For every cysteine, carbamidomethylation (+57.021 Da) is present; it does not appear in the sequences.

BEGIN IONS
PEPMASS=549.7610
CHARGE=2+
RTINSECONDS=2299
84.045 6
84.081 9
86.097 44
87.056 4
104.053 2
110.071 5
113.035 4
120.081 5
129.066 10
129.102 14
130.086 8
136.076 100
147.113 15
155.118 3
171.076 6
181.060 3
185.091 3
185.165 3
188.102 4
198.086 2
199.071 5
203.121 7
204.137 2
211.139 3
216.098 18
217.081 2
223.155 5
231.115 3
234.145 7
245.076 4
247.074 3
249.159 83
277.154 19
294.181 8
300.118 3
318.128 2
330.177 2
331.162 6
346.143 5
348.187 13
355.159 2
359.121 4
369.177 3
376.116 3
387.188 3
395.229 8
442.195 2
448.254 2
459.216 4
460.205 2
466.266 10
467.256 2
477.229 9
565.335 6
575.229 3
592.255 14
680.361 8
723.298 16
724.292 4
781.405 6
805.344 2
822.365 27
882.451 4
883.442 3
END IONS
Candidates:
1) YIVMDENSK (high)
Formula: C47H75N11O17S
Theoretical neutral mass: 1097.5063 Da
Mass error: +1.0 ppm
Bonds covered: 7 of 8
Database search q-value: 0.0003
Annotation: 84.045 imm E-H2O; 84.081 imm K-NH3; 86.097 imm L/I; 87.056 imm N; 104.053 imm M; 129.102 y_1-H2O; 130.086 y_1-NH3; 136.076 imm Y; 147.113 y_1; 203.121 int(VM-CO); 217.081 int(DE-CO); 231.115 int(VM); 234.145 y_2; 245.076 int(DE); 247.074 int(MD); 249.159 a_2; 277.154 b_2; 330.177 y_3-H2O; 331.162 y_3-NH3; 346.143 int(VMD); 348.187 y_3; 359.121 int(DEN); 376.116 int(MDE); 459.216 y_4-H2O; 460.205 y_4-NH3; 477.229 y_4; 575.229 y_5-NH3; 592.255 y_5; 723.298 y_6; 805.344 y_7-NH3; 822.365 y_7

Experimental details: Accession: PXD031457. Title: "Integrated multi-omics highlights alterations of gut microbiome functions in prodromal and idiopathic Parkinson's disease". Experimental condition: organism: human gut metagenome; material: feces. Digestion enzyme: trypsin. Data acquired on Q Exactive HF.